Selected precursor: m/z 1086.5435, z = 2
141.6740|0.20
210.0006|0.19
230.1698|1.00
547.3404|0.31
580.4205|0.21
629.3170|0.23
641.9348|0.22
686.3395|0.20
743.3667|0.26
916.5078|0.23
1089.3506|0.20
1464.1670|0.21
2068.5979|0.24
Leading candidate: [TMT6plex]-GGGGGGGGGGPGGSASGPGGTGGGK[TMT6plex] (tentative, 60%)
Precursor neutral mass: 2171.072 Da
Fragment ions: y4 (547.34) | y9 (916.51) | b7 (629.32) | b8 (686.34) | b9 (743.37) | whole tag (230.17)

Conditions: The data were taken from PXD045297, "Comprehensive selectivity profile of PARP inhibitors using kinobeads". Source organism: Homo sapiens. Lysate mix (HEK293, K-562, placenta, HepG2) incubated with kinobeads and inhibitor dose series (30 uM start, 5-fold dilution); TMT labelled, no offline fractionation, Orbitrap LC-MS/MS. The sample: material: lysate mix of HEK293, K-562, HepG2 cells and placenta; method: kinobeads pull-down, TMT labelled. Enzyme used for proteolysis: trypsin.